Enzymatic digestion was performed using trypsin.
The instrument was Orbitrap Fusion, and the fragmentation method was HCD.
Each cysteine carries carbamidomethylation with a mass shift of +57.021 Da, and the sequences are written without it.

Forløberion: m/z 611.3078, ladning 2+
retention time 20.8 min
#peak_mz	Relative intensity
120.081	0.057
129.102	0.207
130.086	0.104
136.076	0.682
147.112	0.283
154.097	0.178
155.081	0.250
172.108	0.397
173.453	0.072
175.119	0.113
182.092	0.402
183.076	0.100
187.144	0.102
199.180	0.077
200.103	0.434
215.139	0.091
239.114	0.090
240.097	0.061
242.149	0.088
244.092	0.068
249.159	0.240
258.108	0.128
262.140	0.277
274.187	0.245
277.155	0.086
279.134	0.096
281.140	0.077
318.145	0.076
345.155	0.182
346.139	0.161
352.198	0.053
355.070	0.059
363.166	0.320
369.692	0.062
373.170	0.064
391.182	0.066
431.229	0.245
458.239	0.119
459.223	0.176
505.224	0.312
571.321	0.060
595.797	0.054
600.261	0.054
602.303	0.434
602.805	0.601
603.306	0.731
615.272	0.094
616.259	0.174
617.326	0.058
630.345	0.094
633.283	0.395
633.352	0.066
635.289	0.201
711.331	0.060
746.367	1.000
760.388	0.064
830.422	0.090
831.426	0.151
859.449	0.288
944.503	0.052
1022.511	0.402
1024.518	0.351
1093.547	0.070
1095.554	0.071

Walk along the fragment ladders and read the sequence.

Given a precursor m/z of 611.3078 and a charge of 2+, the neutral mass equals 1220.601 Da.

The y series goes from the C-terminus, and its starting value is water plus a proton (19.018):
y1 147.112: +128.094 = K
y2 262.140: +115.028 = D
y3 391.182: +129.042 = E
y4 505.224: +114.042 = N
y5 633.283: +128.059 = Q
y6 746.367: +113.084 = L/I
y7 859.449: +113.082 = L/I
y8 1022.511: +163.062 = Y
y9 1093.547: +71.036 = A
The gap from the last y ion to the whole peptide (MH+) is 128.06, which corresponds to Q

Starting from a proton (1.007), the b series reads from the N-terminus:
b2 200.103: +199.096 = tentatively A + Q, order unknown
b3 363.166: +163.063 = Y

The matched peptide is QAYILQNEDK, calculated mass 1220.604 Da. The mass differences alone cannot distinguish L from I.

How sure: almost certain, 99%
Peaks accounted for:
mz,ion
746.367,y6
603.306,parent-H2O++ 2nd isotope
136.076,imm Y
602.805,parent-H2O++ isotope
200.103,b2
602.303,parent-H2O++
1022.511,y8
182.092,b2-H2O
172.108,a2
633.283,y5
363.166,b3
505.224,y4
859.449,y7
147.112,y1
262.140,y2
249.159,internal YI-CO
129.102,y1-H2O
345.155,b3-H2O
459.223,b4-NH3
616.259,y5-NH3
346.139,b3-NH3
458.239,b4-H2O
130.086,y1-NH3
183.076,b2-NH3
615.272,y5-H2O
242.149,internal LQ
277.155,internal YI
1093.547,y9
244.092,internal NE
391.182,y3
373.170,y3-H2O
571.321,b5-H2O